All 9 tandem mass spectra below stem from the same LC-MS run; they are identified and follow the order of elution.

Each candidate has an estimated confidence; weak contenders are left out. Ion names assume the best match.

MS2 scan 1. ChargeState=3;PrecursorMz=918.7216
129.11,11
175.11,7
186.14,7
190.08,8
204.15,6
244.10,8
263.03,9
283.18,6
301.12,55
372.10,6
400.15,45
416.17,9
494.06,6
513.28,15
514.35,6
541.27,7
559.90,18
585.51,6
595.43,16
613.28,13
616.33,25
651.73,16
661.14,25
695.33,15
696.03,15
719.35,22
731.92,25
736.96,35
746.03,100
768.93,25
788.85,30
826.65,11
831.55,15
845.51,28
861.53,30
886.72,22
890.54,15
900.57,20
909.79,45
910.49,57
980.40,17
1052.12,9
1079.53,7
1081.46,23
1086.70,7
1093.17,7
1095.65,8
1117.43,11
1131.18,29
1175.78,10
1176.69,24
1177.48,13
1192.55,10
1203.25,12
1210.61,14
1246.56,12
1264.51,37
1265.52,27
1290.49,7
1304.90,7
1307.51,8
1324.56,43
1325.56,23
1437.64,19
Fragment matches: 263.03 = y2; 494.06 = y5; 1264.51 = y13; 400.15 = b3; 559.90 = b9^2; 651.73 = b11^2; 695.33 = b12^2; 746.03 = b13^2; 886.72 = b16^2; 1052.12 = b19^2; 1095.65 = b20^2; 1131.18 = b21^2; 1203.25 = b23^2; 1246.56 = b24^2; 831.55 = b24^3; 1290.49 = y25-H2O^2; 736.96 = b13-H2O^2; 1086.70 = b20-H2O^2; 129.11 = a1; 372.10 = a3; 616.33 = b10^2 or a5; 1265.52 = y13 iso1
What it could be:
  RRSEDSEEELASTPPSSEDSASGSDE (0.90)
Chemical formula: C106H168N32O54 | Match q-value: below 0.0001

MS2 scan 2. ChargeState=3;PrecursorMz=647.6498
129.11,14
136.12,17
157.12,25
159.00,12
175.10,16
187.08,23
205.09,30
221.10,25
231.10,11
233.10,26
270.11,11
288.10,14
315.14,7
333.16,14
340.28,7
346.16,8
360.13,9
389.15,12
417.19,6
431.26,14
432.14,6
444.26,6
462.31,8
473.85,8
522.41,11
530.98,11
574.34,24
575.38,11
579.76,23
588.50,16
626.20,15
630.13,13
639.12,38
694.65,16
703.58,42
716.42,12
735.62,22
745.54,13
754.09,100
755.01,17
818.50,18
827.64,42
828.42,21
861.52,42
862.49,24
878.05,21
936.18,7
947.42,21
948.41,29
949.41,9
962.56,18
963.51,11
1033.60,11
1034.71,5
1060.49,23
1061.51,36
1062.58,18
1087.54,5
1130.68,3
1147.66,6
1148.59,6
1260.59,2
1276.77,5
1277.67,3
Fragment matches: 175.10 = y1; 522.41 = y4; 861.52 = y7; 431.26 = y7^2; 962.56 = y8; 1033.60 = y9; 1147.66 = y10; 574.34 = y10^2; 1276.77 = y11; 639.12 = y11^2; 703.58 = y12^2; 827.64 = y14^2; 878.05 = y15^2; 187.08 = b2; 288.10 = b3; 157.12 = y1-H2O; 1130.68 = y10-NH3; 818.50 = y14-H2O^2; 270.11 = b3-H2O; 159.00 = a2; 754.09 = y13^2 or b14^2; 862.49 = y7 iso1; 963.51 = y8 iso1; 1034.71 = y9 iso1; 1277.67 = y11 iso1
What it could be:
  ADTFTEENATPNKSLFR (0.99)
Chemical formula: C84H129N23O30 | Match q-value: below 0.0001

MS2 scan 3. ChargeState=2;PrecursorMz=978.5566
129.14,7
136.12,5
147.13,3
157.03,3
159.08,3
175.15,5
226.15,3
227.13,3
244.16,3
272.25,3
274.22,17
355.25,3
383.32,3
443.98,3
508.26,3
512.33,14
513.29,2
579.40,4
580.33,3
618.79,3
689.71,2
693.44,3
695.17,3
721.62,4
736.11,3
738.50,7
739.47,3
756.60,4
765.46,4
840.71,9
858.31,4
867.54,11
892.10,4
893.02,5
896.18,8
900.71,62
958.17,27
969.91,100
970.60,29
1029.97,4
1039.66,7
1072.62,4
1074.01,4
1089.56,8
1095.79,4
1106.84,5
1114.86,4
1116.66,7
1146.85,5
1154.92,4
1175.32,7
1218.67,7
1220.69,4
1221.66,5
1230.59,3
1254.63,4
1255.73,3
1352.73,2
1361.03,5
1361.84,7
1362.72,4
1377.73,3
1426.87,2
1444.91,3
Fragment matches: 175.15 = y1; 272.25 = y2; 579.40 = y5; 1218.67 = y11; 1444.91 = y13; 900.71 = y16^2; 383.32 = b3; 512.33 = b4; 738.50 = b6; 867.54 = b7; 1221.66 = b11; 1377.73 = b12; 157.03 = y1-H2O; 1072.62 = y10-NH3; 1426.87 = y13-H2O; 1116.66 = b10-H2O; 129.14 = a1; 355.25 = a3; 969.91 = p-H2O^2; 513.29 = b4 iso1; 739.47 = b6 iso1
What it could be:
  RLLEPEEPGLSRPPLPR (0.99)
Chemical formula: C87H146N26O25 | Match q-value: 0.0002

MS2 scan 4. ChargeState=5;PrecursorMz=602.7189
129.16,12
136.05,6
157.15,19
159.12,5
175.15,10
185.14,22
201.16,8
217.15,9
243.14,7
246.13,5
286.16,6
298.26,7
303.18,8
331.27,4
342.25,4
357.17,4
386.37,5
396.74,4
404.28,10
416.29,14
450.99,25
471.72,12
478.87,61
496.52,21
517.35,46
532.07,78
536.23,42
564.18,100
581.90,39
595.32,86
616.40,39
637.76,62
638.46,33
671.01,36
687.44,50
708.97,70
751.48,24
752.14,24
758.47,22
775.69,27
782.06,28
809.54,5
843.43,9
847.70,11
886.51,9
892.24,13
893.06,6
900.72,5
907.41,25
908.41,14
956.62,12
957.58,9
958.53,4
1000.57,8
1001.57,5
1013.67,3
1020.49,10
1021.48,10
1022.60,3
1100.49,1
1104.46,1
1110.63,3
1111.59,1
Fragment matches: 175.15 = y1; 303.18 = y2; 416.29 = y3; 517.35 = y4; 616.40 = y5; 687.44 = y6; 758.47 = y7; 886.51 = y8; 1000.57 = y9; 386.37 = b6^2; 450.99 = b7^2; 1100.49 = b9; 892.24 = b14^2; 595.32 = b14^3; 671.01 = b16^3; 708.97 = b17^3; 751.48 = b18^3; 286.16 = y2-NH3; 129.16 = a1; 157.15 = y1-H2O or b2^2; 637.76 = b15^3 or y16^3; 1001.57 = y9 iso1
What it could be:
  RREVTEEEAERFIHQVNQAAVTIQR (0.99)
Chemical formula: C127H209N43O42 | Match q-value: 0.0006

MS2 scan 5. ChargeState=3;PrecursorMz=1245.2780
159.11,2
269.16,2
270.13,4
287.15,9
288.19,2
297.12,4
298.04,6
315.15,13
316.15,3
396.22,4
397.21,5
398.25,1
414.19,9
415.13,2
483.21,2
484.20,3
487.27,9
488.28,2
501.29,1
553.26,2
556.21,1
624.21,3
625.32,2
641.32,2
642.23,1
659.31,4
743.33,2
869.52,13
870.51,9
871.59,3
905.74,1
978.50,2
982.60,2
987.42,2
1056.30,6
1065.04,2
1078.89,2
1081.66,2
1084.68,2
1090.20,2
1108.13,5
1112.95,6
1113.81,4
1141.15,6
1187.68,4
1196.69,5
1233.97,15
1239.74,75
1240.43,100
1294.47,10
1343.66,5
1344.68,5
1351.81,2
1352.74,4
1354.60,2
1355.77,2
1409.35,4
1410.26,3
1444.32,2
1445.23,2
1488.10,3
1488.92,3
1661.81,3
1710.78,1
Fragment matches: 487.27 = y4; 869.52 = y8; 982.60 = y9; 1343.66 = y12; 1056.30 = y19^2; 1294.47 = y23^2; 1444.32 = y26^2; 315.15 = b2; 414.19 = b3; 501.29 = b4; 1090.20 = b20^2; 297.12 = b2-H2O; 298.04 = b2-NH3; 396.22 = b3-H2O; 397.21 = b3-NH3; 484.20 = b4-NH3; 743.33 = b7-NH3; 287.15 = a2; 159.11 = Imm-W; 398.25 = b3-NH3 iso1; 415.13 = b3 iso1; 488.28 = y4 iso1; 870.51 = y8 iso1; 1344.68 = y12 iso1
What it could be:
  QWVSSATSANDSFEIRPSSKPDMETIPIGDLQAR (0.90)
Chemical formula: C160H253N45O56S | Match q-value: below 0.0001

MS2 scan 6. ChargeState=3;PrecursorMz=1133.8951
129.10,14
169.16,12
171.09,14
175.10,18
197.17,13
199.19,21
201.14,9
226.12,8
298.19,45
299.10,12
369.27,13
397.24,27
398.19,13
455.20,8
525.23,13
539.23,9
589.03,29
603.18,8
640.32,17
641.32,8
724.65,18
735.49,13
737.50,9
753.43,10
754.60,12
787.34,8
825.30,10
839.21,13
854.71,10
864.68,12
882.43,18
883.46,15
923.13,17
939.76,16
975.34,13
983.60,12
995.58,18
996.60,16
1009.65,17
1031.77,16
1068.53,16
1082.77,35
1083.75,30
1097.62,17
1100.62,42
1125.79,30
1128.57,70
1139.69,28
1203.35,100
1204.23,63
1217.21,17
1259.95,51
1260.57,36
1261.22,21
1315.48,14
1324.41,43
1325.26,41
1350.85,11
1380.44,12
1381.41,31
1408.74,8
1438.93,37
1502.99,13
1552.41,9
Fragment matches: 175.10 = y1; 724.65 = y11^2; 1082.77 = y19^2; 1203.35 = y22^2; 1259.95 = y23^2; 1324.41 = y24^2; 1100.62 = y30^3; 199.19 = b2; 298.19 = b3; 397.24 = b4; 525.23 = b5; 640.32 = b6; 753.43 = b7; 882.43 = b8; 995.58 = b9; 735.49 = b7-H2O; 171.09 = a2; 369.27 = a4; 641.32 = b6 iso1
What it could be:
  TPVVQDLELGALSEEAAGGDEDREKEILMER (0.90)
Chemical formula: C142H235N39O55S | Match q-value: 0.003

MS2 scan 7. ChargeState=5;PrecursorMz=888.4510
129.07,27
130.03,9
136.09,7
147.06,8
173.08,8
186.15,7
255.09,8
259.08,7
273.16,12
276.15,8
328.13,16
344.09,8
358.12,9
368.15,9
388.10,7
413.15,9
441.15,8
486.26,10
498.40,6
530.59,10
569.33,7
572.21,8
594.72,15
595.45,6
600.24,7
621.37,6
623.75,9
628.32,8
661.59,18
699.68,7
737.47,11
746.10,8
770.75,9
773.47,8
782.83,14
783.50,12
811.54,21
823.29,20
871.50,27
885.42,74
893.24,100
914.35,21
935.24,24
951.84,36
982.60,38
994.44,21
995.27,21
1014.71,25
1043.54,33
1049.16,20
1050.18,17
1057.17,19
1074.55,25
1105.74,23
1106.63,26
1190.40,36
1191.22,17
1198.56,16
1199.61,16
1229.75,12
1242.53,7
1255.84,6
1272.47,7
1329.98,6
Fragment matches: 147.06 = y1; 530.59 = y9^2; 935.24 = y16^2; 1049.16 = y18^2; 1105.74 = y19^2; 770.75 = y20^3; 951.84 = y25^3; 994.44 = y26^3; 1043.54 = y27^3; 186.15 = b2; 273.16 = b3; 628.32 = b6; 871.50 = b9; 129.07 = y1-H2O; 1272.47 = y11-NH3; 255.09 = b3-H2O; 368.15 = b4-H2O; 486.26 = a5; 358.12 = b7^2 or a4; 1198.56 = b12 or y21^2
What it could be:
  ANSLKNSGVPDDIFKLDDLSVLDLSHNQLTECPRELENAK (0.90)
Chemical formula: C190H309N53O67S | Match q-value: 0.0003

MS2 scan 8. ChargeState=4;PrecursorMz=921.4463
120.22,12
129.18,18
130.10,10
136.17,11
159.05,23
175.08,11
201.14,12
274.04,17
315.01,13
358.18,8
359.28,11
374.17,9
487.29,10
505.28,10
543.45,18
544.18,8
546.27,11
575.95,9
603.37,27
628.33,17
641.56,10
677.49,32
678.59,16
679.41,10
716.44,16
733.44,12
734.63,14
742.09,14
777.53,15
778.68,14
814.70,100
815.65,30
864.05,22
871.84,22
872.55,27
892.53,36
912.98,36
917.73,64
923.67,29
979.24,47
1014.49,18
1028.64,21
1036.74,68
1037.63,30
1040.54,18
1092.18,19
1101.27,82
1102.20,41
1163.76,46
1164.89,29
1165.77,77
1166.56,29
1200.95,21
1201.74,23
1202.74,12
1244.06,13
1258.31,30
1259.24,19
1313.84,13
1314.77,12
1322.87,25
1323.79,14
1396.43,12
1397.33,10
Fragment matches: 175.08 = y1; 359.28 = y3; 716.44 = y12^2; 814.70 = y14^2; 979.24 = y17^2; 1036.74 = y18^2; 1101.27 = y19^2; 734.63 = y19^3; 1165.77 = y20^2; 777.53 = y20^3; 1200.95 = y21^2; 1258.31 = y22^2; 1322.87 = y23^2; 1396.43 = y24^2; 358.18 = b4; 505.28 = b5; 892.53 = b8; 677.49 = b12^2; 742.09 = b13^2; 864.05 = b15^2; 1040.54 = y9-H2O; 1092.18 = y19-H2O^2; 487.29 = y4 or b5-H2O; 1028.64 = b18^2 or b27^3; 120.22 = Imm-F; 159.05 = Imm-W
What it could be:
  KASAFNSWFENAEEDLTDPVRCNSLEEIKALR (0.90)
Chemical formula: C160H248N44O54S | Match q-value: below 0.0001

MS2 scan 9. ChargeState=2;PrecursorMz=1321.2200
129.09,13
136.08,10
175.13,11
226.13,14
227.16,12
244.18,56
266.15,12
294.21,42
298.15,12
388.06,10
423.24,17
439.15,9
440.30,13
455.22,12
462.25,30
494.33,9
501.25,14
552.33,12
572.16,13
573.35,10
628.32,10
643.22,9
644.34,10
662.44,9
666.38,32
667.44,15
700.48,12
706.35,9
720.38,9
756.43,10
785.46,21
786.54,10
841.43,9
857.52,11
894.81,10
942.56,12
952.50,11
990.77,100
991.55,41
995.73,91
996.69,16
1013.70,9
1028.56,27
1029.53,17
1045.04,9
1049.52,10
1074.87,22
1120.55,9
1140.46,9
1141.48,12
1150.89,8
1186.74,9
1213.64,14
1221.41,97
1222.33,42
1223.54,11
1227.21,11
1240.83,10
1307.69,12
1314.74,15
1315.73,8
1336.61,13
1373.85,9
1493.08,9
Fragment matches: 244.18 = y2; 666.38 = y6; 1028.56 = y10; 990.77 = y19^2; 1074.87 = y21^2; 1221.41 = y24^2; 298.15 = b3; 494.33 = b5; 662.44 = b7; 1213.64 = b12; 129.09 = y1-H2O; 226.13 = y2-H2O; 455.22 = y4-NH3; 552.33 = y5-NH3; 720.38 = y7-NH3; 1314.74 = y13-NH3; 644.34 = b7-H2O; 667.44 = y6 iso1; 1029.53 = y10 iso1; 1315.73 = y13-NH3 iso1
What it could be:
  SLPPVPAPPPFLPSSEPPPAPPLDPK (0.90)
Chemical formula: C127H193N27O34 | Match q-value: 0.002

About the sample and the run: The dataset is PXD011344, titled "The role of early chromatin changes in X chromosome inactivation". Sample source (organism): Mus musculus. The proteins were cleaved with trypsin. Run on Orbitrap Fusion, fragmented with HCD. Fragments were measured at unit resolution, so match them within 0.5 m/z.